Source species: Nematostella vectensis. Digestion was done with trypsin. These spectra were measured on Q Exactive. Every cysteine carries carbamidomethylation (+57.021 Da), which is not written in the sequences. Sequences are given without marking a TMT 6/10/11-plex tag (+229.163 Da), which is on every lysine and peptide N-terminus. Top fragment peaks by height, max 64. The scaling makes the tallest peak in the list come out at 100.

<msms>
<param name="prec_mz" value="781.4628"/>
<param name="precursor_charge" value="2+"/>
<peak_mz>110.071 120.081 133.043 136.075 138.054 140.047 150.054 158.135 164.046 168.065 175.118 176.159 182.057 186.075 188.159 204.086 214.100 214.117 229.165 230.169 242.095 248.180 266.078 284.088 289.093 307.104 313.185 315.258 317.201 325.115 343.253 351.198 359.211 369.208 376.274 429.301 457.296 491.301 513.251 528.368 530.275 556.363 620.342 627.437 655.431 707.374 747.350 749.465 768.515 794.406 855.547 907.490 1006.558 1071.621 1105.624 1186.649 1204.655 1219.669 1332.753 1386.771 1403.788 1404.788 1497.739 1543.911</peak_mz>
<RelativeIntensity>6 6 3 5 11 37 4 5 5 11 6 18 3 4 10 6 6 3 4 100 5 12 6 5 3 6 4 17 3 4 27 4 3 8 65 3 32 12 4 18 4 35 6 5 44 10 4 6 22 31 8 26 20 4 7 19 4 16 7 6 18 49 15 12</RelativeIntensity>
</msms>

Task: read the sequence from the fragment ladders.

The precursor at m/z 781.4628, charge 2+, has a neutral mass of 1560.911 Da.

Starting from water plus a proton (19.018), the y series reads from the C-terminus:
y1 376.274: +357.256 = K(+229.16)
y2 491.301: +115.027 = D
y3 620.342: +129.041 = E
y4 707.374: +87.032 = S
y5 794.406: +87.032 = S
y6 907.490: +113.084 = L/I
y7 1006.558: +99.068 = V
y8 1105.624: +99.066 = V
y9 1219.669: +114.045 = N
How far from the last y ion to MH+? 342.25 = L/I with the terminal +229.16

b ladder (N-terminus first), start = proton (1.007):
b1 343.253: +342.246 = L/I with the terminal +229.16
b2 457.296: +114.043 = N
b3 556.363: +99.067 = V
b4 655.431: +99.068 = V
b5 768.515: +113.084 = L/I
b6 855.547: +87.032 = S
b8 1071.621: +216.074 = maybe D + T, or E + S; order not shown
b9 1186.649: +115.028 = D
Gap from the last b ion to MH+ - H2O: 357.26 = K(+229.16)

The matched peptide reads LNVVISSEDK and has a calculated mass of 1560.913 Da. These steps cannot tell L from I.

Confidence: 99%
Fragment assignments: 230.17 tag ion, 376.27 y1, 655.43 b4, 556.36 b3, 457.30 b2, 794.41 y5, 343.25 b1, 907.49 y6, 768.52 b5, 1006.56 y7, 1186.65 b9, 528.37 a3, 315.26 a1, 1219.67 y9, 491.30 y2, 707.37 y4, 855.55 b6, 1105.62 y8, 620.34 y3, 627.44 a4, 1071.62 b8, 313.19 internal NVV, 429.30 a2, 214.12 internal NV